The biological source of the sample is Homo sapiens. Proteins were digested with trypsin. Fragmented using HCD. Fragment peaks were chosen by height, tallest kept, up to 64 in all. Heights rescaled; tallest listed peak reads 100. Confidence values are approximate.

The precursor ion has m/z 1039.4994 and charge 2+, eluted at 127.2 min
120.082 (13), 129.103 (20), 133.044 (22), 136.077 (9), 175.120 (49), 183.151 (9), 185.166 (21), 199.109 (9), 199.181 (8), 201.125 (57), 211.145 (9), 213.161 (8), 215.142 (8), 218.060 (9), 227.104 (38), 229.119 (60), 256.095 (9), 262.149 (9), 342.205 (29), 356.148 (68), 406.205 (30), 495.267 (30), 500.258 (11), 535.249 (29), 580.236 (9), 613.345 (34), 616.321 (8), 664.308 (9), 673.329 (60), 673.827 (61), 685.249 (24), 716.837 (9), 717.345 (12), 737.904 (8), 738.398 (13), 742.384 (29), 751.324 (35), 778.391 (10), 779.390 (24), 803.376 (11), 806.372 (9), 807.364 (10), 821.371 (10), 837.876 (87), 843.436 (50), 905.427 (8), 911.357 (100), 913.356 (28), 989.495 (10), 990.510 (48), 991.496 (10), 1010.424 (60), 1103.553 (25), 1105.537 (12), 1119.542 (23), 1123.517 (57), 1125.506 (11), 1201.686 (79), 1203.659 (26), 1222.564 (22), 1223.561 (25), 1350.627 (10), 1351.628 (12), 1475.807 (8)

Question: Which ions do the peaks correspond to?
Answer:
  911.357 y8
  229.119 b2
  1010.424 y9
  1123.517 y10
  201.125 a2
  175.120 y1
  751.324 y7
  406.205 y4
  342.205 b3
  535.249 y5
  1223.561 y11 iso1
  133.044 C(cam) immonium
  1222.564 y11
  1351.628 y12 iso1
  1350.627 y12
  262.149 y2

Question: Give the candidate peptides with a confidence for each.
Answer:
1) DILSNGQQVLVC[Carbamidomethyl]SQ[Deamidated]EGSSR, probability 0.99

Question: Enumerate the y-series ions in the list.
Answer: y1, y2, y4, y5, y7, y8, y9, y10, y11 and y12.

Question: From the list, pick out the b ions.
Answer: b2 and b3.

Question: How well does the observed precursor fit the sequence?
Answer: Error in ppm: +4.6 (calculated m/z 1039.4946).

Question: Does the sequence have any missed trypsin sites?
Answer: None.